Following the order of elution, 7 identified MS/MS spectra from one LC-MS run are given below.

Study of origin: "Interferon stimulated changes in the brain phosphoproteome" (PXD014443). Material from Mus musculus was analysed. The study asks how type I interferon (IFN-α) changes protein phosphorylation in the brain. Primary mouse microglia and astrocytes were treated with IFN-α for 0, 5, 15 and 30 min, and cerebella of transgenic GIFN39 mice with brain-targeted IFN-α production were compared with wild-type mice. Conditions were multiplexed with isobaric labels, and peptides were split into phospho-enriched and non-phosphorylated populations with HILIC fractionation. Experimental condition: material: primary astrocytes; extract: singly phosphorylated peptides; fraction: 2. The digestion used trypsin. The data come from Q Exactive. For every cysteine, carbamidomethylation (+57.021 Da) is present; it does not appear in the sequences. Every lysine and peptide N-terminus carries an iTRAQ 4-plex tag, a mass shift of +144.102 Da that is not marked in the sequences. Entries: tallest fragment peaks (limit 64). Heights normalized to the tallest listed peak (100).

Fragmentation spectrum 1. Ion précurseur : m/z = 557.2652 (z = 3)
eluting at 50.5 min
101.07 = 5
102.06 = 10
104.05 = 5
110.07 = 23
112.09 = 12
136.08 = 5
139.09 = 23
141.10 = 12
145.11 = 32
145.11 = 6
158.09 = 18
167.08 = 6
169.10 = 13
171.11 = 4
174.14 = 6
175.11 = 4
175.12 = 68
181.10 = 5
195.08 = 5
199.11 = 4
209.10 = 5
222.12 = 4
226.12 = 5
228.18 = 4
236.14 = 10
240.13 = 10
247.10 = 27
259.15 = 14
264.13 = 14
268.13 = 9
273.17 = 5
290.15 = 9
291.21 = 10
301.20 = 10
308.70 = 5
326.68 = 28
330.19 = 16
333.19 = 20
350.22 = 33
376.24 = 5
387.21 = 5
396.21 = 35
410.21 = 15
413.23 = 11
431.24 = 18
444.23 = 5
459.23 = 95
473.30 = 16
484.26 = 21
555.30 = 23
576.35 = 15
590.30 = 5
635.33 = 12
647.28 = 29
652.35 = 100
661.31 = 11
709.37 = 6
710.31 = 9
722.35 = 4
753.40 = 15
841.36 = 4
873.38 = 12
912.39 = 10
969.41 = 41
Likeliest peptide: NAEPPS[Phospho]PTPAAHTR, good, 95%
Molecular formula: C65[13C]3H109N21[15N]O25P
Theoretical neutral mass: 1668.7743 Da
Matched intensity: 56%
Species: Mus musculus
Ions assigned: [(102.06, "imm E"), (110.07, "imm H"), (112.09, "imm R-NH3"), (141.10, "int(PA-CO)"), (145.11, "tag ion"), (158.09, "y1-NH3"), (169.10, "int(PA)"), (171.11, "int(PT-CO)"), (175.12, "y1"), (181.10, "int(PT-H2O)"), (199.11, "int(PT)"), (209.10, "int(AH)"), (240.13, "int(PAA)"), (259.15, "b1"), (326.68, "y6^2"), (330.19, "b2"), (413.23, "y3"), (431.24, "a3"), (459.23, "b3"), (484.26, "y4"), (555.30, "y5"), (635.33, "b5-H2O"), (652.35, "y6"), (722.35, "b6-H3PO4"), (753.40, "y7")]

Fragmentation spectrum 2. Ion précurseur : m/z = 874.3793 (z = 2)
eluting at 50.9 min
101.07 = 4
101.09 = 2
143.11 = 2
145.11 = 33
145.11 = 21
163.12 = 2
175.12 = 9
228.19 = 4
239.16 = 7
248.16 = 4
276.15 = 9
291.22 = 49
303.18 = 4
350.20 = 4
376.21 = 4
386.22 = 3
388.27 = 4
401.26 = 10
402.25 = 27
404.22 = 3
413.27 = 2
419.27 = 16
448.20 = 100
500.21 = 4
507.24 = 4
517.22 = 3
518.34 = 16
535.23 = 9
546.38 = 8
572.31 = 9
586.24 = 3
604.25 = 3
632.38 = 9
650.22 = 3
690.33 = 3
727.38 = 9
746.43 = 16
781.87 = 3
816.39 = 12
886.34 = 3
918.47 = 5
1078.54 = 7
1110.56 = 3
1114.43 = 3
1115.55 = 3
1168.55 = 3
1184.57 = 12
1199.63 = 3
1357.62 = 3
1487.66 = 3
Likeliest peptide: MGDSS[Phospho]QGDNNVQK, firm, 98%
Molecular formula: C60[13C]6H111N20[15N]2O29PS
Theoretical neutral mass: 1746.7488 Da
Matched intensity: 66%
Species: Mus musculus
Ions assigned: [(101.07, "imm Q"), (145.11, "tag ion"), (248.16, "a1"), (276.15, "b1"), (291.22, "y1"), (401.26, "y2-H2O"), (402.25, "y2-NH3"), (419.27, "y2"), (448.20, "b3"), (507.24, "a4"), (517.22, "b4-H2O"), (518.34, "y3"), (535.23, "b4"), (604.25, "b5-H3PO4"), (632.38, "y4"), (746.43, "y5"), (918.47, "y7"), (1115.55, "y9-H3PO4")]

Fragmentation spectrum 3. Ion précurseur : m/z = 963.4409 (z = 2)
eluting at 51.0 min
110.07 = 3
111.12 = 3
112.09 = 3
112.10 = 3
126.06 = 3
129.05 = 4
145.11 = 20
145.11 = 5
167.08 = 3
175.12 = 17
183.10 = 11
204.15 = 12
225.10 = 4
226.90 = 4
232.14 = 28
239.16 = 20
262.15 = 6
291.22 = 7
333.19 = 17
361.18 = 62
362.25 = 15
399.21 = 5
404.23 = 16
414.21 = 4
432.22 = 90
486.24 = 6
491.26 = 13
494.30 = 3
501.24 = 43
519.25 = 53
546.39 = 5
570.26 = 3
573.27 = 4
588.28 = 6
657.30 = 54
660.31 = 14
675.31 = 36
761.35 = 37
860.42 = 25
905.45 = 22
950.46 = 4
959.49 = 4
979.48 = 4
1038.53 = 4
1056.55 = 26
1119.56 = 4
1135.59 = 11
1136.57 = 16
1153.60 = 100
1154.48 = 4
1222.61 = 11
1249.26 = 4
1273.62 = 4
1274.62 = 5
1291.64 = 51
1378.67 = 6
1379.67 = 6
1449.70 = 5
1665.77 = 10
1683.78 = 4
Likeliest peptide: SEASSS[Phospho]PPVVTSSSHSR, good, 95%
Molecular formula: C72[13C]3H125N23[15N]O33P
Theoretical neutral mass: 1924.8649 Da
Matched intensity: 72%
Species: Mus musculus
Ions assigned: [(110.07, "imm H"), (112.09, "imm R-NH3"), (145.11, "tag ion"), (175.12, "y1"), (204.15, "a1"), (225.10, "int(SH)"), (232.14, "b1"), (262.15, "y2"), (333.19, "a2"), (361.18, "b2"), (399.21, "y3"), (404.23, "a3"), (414.21, "b3-H2O"), (432.22, "b3"), (486.24, "y4"), (491.26, "a4"), (494.30, "int(PPVVT)"), (501.24, "b4-H2O"), (519.25, "b4"), (573.27, "y5"), (588.28, "b5-H2O"), (660.31, "y6"), (675.31, "b6-H3PO4"), (761.35, "y7"), (860.42, "y8"), (959.49, "y9"), (1038.53, "y10-H2O"), (1056.55, "y10"), (1135.59, "y11-H2O"), (1136.57, "y11-NH3"), (1153.60, "y11"), (1222.61, "y12-H3PO4")]

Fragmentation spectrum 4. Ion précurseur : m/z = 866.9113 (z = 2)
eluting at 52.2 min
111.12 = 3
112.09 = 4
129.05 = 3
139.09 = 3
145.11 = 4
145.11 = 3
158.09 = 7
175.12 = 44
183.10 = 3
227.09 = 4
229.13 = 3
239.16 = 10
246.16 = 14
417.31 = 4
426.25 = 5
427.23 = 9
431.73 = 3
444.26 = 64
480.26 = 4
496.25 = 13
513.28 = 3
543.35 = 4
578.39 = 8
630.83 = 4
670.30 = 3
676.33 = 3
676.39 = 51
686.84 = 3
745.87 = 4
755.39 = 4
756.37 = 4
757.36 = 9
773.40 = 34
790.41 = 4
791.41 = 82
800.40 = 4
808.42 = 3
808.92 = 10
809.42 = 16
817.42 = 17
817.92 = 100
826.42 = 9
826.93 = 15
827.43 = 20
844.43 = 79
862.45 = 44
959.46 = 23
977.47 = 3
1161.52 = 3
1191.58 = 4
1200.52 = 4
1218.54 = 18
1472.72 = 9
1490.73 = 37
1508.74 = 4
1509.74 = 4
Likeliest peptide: KGSDDAPYS[Phospho]PTAR, firm, 99%
Molecular formula: C65[13C]6H114N19[15N]2O27P
Theoretical neutral mass: 1731.8073 Da
Matched intensity: 63%
Species: Mus musculus
Ions assigned: [(112.09, "imm R-NH3"), (145.11, "tag ion"), (158.09, "y1-NH3"), (175.12, "y1"), (229.13, "y2-NH3"), (246.16, "y2"), (417.31, "b1"), (426.25, "y4-H2O"), (427.23, "y4-NH3"), (431.73, "b6^2"), (444.26, "y4"), (480.26, "b7^2"), (513.28, "y5-H3PO4"), (543.35, "b3-H2O"), (676.33, "y6-H3PO4"), (676.39, "b4"), (773.40, "b5-H2O"), (791.41, "b5"), (817.92, "precursor-H3PO4^2"), (862.45, "b6"), (959.46, "y9-H3PO4"), (1161.52, "y11-H3PO4"), (1191.58, "b9-H3PO4"), (1218.54, "y12-H3PO4")]

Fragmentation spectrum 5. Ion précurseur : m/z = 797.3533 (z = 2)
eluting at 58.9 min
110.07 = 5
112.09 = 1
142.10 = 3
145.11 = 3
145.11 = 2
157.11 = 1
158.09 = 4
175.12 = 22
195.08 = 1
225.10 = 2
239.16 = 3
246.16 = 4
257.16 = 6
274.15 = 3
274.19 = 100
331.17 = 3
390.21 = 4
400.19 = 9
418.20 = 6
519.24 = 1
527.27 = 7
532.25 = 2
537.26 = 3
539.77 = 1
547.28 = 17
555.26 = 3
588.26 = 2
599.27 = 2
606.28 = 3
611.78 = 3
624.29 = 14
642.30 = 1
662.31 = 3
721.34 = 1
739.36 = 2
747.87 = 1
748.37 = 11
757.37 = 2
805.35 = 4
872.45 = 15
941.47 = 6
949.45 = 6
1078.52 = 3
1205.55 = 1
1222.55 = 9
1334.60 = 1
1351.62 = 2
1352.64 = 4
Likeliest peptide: EGSHS[Phospho]PLDSADVR, firm, 99%
Molecular formula: C59[13C]3H101N19[15N]O27P
Theoretical neutral mass: 1592.6954 Da
Matched intensity: 88%
Species: Mus musculus
Ions assigned: [(110.07, "imm H"), (112.09, "imm R-NH3"), (145.11, "tag ion"), (157.11, "y1-H2O"), (158.09, "y1-NH3"), (175.12, "y1"), (225.10, "int(SH)"), (246.16, "a1"), (257.16, "y2-NH3"), (274.15, "b1"), (274.19, "y2"), (331.17, "b2"), (390.21, "a3"), (400.19, "b3-H2O"), (418.20, "b3"), (527.27, "a4"), (537.26, "b4-H2O"), (539.77, "y10-H3PO4^2"), (547.28, "y5"), (555.26, "b4"), (599.27, "int(PLDSAD)"), (611.78, "b11-H3PO4^2"), (624.29, "b5-H3PO4"), (662.31, "y6"), (721.34, "b6-H3PO4"), (748.37, "precursor-H3PO4^2"), (872.45, "y8"), (941.47, "y9-H3PO4"), (949.45, "b8-H3PO4"), (1078.52, "y10-H3PO4"), (1222.55, "b11-H3PO4")]

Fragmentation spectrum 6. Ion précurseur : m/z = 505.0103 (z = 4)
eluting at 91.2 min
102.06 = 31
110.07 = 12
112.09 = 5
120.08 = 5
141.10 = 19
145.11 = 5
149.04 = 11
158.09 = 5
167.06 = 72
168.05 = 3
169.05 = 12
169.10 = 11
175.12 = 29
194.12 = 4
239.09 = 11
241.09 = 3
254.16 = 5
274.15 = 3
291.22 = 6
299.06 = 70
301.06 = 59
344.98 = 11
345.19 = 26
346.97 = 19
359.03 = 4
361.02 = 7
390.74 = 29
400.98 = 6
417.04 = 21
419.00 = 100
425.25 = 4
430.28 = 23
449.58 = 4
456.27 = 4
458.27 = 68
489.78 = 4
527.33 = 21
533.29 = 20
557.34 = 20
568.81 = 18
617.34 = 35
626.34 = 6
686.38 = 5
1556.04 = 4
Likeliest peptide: EALVEPASES[Phospho]PRPALAR, firm, 99%
Molecular formula: C81[13C]3H142N24[15N]O30P
Theoretical neutral mass: 2016.0163 Da
Matched intensity: 42%
Species: Mus musculus
Ions assigned: [(102.06, "imm E"), (112.09, "imm R-NH3"), (145.11, "tag ion"), (158.09, "y1-NH3"), (175.12, "y1"), (274.15, "b1"), (345.19, "b2"), (390.74, "y7^2"), (425.25, "y8-H3PO4^2"), (430.28, "y4"), (458.27, "b3"), (489.78, "y9-H3PO4^2"), (527.33, "y5"), (533.29, "y10-H3PO4^2"), (557.34, "b4"), (568.81, "y11-H3PO4^2"), (617.34, "y12-H3PO4^2"), (686.38, "b5")]

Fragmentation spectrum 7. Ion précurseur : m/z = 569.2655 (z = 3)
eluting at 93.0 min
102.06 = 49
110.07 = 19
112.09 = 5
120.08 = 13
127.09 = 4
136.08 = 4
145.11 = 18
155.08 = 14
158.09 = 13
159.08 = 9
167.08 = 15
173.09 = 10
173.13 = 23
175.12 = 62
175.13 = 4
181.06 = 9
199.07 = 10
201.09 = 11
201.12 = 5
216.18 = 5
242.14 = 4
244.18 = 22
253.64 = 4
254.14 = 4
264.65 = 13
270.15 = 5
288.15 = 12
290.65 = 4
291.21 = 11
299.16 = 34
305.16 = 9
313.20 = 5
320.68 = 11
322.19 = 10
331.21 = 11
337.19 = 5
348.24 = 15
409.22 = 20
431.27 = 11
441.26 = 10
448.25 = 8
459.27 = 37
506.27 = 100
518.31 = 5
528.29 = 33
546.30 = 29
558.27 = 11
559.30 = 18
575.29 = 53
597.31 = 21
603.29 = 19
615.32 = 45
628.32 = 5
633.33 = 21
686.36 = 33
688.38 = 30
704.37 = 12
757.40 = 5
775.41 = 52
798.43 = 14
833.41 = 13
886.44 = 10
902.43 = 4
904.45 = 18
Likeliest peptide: VSQSSAESLS[Phospho]PSFR, good, 90%
Molecular formula: C66[13C]3H113N19[15N]O28P
Theoretical neutral mass: 1704.7842 Da
Matched intensity: 73%
Species: Mus musculus
Ions assigned: [(102.06, "imm E"), (112.09, "imm R-NH3"), (120.08, "imm F"), (145.11, "tag ion"), (158.09, "y1-NH3"), (159.08, "int(SA)"), (173.09, "int(AE-CO)"), (173.13, "int(SL-CO)"), (175.12, "y1"), (201.09, "int(AE)"), (201.12, "int(SL)"), (216.18, "a1"), (244.18, "b1"), (253.64, "y4^2"), (288.15, "y5-H3PO4^2"), (305.16, "y2-NH3"), (313.20, "b2-H2O"), (322.19, "y2"), (331.21, "b2"), (409.22, "y3"), (431.27, "a3"), (441.26, "b3-H2O"), (459.27, "b3"), (506.27, "y4"), (518.31, "a4"), (528.29, "b4-H2O"), (546.30, "b4"), (575.29, "y5-H3PO4"), (615.32, "b5-H2O"), (633.33, "b5"), (686.36, "b6-H2O"), (688.38, "y6-H3PO4"), (704.37, "b6"), (775.41, "y7-H3PO4"), (833.41, "b7"), (902.43, "b8-H2O"), (904.45, "y8-H3PO4")]